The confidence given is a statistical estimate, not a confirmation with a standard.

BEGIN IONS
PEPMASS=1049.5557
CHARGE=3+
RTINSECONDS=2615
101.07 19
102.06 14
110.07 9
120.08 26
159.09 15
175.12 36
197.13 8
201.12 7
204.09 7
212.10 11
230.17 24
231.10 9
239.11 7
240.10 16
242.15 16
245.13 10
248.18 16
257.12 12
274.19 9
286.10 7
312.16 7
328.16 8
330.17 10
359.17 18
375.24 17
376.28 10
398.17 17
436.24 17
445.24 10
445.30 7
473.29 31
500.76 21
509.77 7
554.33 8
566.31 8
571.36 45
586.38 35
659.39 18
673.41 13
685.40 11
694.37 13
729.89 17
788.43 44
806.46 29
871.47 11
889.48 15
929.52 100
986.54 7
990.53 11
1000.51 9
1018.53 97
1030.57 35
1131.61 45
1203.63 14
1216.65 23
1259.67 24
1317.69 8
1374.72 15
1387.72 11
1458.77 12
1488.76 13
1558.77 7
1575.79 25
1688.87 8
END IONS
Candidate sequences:
* [+229.1629]-SGVISDTELQQALSNGTWTPFNPVTVR, 99%
Elemental formula: C136[13C]4H221N36[15N]O45 | Share of listed intensity explained: 78% | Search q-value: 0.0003 | Source protein: Programmed cell death protein 6 (PDCD6, O75340) | Taxon: Homo sapiens | Precursor neutral mass: 3145.645 Da | Order taken from the database: S1-V3, P20-F21, P23-V24
Identified fragments:
  175.12 y1 +R
  274.19 y2 +V
  375.24 y3 +T
  571.36 y5 +PV
  685.40 y6 +N
  929.52 y8 +PF
  1030.57 y9 +T
  1216.65 y10 +W
  1317.69 y11 +T
  1374.72 y12 +G
  1488.76 y13 +N
  1575.79 y14 +S
  1688.87 y15 +L
  473.29 b3 +[+229.1629]-SGV
  586.38 b4 +I
  673.41 b5 +S
  788.43 b6 +D
  889.48 b7 +T
  1018.53 b8 +E
  1131.61 b9 +L
  1259.67 b10 +Q
  1387.72 b11 +Q
  1458.77 b12 +A
  554.33 y5-NH3
  1558.77 y14-NH3
  871.47 b7-H2O
  1000.51 b8-H2O
  445.30 a3
  990.53 a8
  197.13 int. PV
  201.12 int. IS
  212.10 int. NP
  231.10 int. TE
  242.15 int. LQ
  245.13 int. PF
  257.12 int. QQ
  328.16 int. QQA
  359.17 int. PFN
  101.07 imm Q
  102.06 imm E
  120.08 imm F
  159.09 imm W
  230.17 whole tag

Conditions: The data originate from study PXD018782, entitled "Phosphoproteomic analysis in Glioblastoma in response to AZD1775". The material is from Homo sapiens. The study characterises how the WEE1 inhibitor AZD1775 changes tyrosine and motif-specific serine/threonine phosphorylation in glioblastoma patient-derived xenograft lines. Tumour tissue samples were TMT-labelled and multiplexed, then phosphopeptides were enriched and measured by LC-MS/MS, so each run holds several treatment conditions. Digestion of the proteins employed trypsin. Ions fragmented via HCD.